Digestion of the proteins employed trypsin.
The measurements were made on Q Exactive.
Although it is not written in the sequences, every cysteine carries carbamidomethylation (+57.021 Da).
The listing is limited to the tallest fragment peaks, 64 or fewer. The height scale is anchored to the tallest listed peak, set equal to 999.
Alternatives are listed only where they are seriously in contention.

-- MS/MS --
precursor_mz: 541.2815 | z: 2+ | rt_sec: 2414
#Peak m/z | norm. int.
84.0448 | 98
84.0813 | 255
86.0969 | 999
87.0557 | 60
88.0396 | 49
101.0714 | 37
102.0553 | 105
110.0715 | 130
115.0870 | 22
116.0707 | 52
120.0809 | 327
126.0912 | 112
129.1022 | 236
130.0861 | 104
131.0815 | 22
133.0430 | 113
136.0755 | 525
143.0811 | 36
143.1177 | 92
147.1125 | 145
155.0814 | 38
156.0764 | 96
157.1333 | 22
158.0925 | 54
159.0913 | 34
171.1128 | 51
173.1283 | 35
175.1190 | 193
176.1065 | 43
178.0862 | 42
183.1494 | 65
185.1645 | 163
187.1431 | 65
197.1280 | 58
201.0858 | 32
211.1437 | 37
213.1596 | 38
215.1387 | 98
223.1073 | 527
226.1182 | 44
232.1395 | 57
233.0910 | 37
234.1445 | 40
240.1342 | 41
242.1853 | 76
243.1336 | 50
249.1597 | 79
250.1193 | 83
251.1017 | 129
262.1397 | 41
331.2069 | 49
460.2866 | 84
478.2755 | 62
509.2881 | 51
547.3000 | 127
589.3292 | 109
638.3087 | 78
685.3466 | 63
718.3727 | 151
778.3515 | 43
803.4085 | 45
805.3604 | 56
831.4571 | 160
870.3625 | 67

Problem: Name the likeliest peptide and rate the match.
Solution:
1) SYLEESVVR - 0.99

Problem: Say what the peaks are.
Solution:
84.04 E-H2O immonium
86.10 L/I immonium
102.06 E immonium
136.08 Y immonium
158.09 y(1)-NH3
175.12 y(1)
215.14 internal-LE-CO
223.11 a(2)
233.09 b(2)-H2O
243.13 internal-LE
251.10 b(2)
460.29 y(4)
589.33 y(5)
718.37 y(6)
831.46 y(7)